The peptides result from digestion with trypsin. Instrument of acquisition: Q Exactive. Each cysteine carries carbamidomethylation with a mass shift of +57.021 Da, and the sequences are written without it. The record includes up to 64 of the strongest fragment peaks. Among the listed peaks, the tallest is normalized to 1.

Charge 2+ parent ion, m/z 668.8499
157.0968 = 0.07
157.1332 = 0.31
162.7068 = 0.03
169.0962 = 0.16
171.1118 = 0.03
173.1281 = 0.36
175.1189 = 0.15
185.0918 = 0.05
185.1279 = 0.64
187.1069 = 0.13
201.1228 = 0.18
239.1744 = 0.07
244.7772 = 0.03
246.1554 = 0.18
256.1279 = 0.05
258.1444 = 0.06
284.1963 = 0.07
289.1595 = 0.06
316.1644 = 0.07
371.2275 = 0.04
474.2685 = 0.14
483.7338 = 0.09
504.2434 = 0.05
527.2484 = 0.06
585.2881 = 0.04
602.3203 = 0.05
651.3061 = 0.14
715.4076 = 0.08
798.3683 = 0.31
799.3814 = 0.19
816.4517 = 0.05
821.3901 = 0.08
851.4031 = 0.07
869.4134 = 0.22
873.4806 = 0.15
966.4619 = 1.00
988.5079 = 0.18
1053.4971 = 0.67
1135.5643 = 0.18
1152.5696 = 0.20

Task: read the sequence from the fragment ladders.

From precursor m/z 668.8499 and charge 2+, the neutral mass comes to 1335.685 Da.

y ions, from the C-terminus, starting at water plus a proton (19.018):
y1 175.1189: +156.1011 = R
y2 246.1554: +71.0365 = A
y4 504.2434: +258.0880 = tentatively E + E
y5 651.3061: +147.0627 = F
y6 798.3683: +147.0622 = F
y7 869.4134: +71.0451 = A
y8 966.4619: +97.0485 = P
y9 1053.4971: +87.0352 = S
y10 1152.5696: +99.0725 = V
From the final y ion to the full peptide (MH+): 184.12 = a gap that may be A + L/I (this step gives no order)

b series, reading in from the N-terminus, initial value a proton (1.007):
b2 185.1279: +184.1206 = a gap that may be A + L/I (this step gives no order)
b3 284.1963: +99.0684 = V
b4 371.2275: +87.0312 = S

Together the steps give [184.1206 Da]VSPAFF[258.0880 Da]AR, with each open stretch written as its mass.

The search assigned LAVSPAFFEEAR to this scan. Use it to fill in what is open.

The gap of 184.1206 is LA, calculated 184.121.
The gap of 258.0880 is EE, calculated 258.085.
The whole peptide comes to 1335.682 Da, against 1335.685 measured.

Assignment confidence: 99%
Annotation: 966.46 = y8, 1053.50 = y9, 185.13 = b2, 157.13 = a2, 798.37 = y6, 869.41 = y7, 1152.57 = y10, 246.16 = y2, 169.10 = internal PA, 175.12 = y1, 651.31 = y5, 187.11 = internal VS, 483.73 = y8^2, 851.40 = y7-18, 316.16 = internal PAF, 157.10 = internal SP-28, 284.20 = b3, 527.25 = y9^2, 258.14 = internal AVS, 256.13 = internal SPA, 504.24 = y4, 185.09 = internal SP, 371.23 = b4, 171.11 = internal AV
Likely co-fragmented peptide: SLFDGTLQGIER, 2+, precursor 668.35. Ions: 201.12 = b2, 474.27 = y4, 602.32 = y5, 715.41 = y6, 816.45 = y7, 873.48 = y8, 988.51 = y9, 1135.56 = y10